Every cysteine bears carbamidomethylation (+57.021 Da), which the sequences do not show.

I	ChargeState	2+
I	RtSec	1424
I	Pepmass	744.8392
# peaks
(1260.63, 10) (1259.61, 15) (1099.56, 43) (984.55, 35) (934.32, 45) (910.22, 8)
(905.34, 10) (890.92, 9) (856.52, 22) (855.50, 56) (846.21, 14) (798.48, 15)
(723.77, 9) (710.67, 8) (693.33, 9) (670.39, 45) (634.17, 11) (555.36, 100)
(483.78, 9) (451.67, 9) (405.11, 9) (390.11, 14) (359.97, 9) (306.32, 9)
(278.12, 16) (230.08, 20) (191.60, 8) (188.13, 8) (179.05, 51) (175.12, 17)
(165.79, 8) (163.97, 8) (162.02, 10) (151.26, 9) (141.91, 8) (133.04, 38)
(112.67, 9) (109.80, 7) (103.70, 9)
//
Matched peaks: 175.12 [y1+ +R], 555.36 [y5+], 670.39 [y6+ +D], 798.48 [y7+ +K], 855.50 [y8+ +G], 984.55 [y9+ +E], 1099.56 [y10+ +D], 1259.61 [y11+ +C], 230.08 [b2+ +DN], 390.11 [b3+ +C], 634.17 [b5+ +DE], 934.32 [b8+ +GKD], 133.04 [immonium C(cam)]
Proposed peptide: DNCDEGKDPAVIR
How sure: firm, 99%
Elemental formula: C59H97N19O24S
Monoisotopic mass: 1487.6675 Da
Intensity explained: 61%
Protein match: Ganglioside GM2 activator (GM2A, P17900)
Protein positions: 37-49
Species: Homo sapiens
Neutral mass: 1487.664 Da

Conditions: Organism(s): Homo sapiens. Fragmentation by HCD.